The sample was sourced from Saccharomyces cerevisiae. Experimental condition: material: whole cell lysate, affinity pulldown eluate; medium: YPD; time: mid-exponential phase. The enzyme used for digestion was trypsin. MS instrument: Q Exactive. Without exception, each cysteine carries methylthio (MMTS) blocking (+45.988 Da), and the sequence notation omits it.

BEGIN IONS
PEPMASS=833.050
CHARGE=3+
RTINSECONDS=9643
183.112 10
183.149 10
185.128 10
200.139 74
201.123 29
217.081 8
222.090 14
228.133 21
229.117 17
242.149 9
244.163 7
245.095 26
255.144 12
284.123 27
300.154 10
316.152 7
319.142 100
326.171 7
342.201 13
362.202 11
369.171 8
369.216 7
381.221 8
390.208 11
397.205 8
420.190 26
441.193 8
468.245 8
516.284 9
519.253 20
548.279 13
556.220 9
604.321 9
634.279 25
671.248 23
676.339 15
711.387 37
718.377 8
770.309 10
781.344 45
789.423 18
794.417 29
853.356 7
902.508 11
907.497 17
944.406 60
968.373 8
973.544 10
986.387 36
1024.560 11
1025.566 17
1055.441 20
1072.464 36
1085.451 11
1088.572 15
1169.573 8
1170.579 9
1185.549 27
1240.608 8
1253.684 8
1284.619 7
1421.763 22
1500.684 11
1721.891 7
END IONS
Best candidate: NIPIDDDDVTDVLQYFDETNR 99%
Chemical formula: C107H161N27O42 | Theoretical neutral mass: 2496.1292 Da | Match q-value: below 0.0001 | Protein's organism: Saccharomyces cerevisiae | Neutral mass: 2496.128 Da | Order not fixed by the main ion series: N1-I2, P3-V9, T10-D11, T19-R21
Peak assignments:
a2	200.139
b2	228.133
internal DVT	316.152
internal PID	326.171
y3	390.208
internal PIDD	441.193
y4	519.253
internal PIDDD	556.220
y5	634.279
internal PIDDDD	671.248
y6	781.344
y7	944.406
y8-NH3	1055.441
y8	1072.464
y9	1185.549
y10	1284.619
y12	1500.684